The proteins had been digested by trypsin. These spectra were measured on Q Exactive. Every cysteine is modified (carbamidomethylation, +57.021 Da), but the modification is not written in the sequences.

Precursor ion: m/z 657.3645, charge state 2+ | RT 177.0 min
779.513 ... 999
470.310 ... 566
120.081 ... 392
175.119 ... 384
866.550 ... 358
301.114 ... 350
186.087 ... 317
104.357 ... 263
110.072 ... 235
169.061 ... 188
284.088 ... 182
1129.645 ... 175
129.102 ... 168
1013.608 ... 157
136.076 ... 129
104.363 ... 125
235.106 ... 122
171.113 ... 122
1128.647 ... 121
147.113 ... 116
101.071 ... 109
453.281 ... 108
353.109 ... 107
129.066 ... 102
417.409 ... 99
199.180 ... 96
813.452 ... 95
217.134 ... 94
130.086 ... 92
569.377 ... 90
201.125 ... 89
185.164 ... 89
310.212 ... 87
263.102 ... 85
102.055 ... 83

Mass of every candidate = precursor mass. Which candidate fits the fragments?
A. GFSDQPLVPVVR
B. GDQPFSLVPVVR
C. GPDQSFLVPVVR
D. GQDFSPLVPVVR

D
b and y ions matched in the spectrum: 4 for A, 5 for B, 3 for C and 9 for D.

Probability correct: 99%
Marked peaks: immonium Q (101.07) | immonium F (120.08) | b2-NH3 (169.06) | y1 (175.12) | b2 (186.09) | int. FS (235.11) | int. DF (263.10) | b3-NH3 (284.09) | b3 (301.11) | int. PLV (310.21) | y4-NH3 (453.28) | y4 (470.31) | y5 (569.38) | y7 (779.51) | y8 (866.55) | y9 (1013.61) | y10 (1128.65)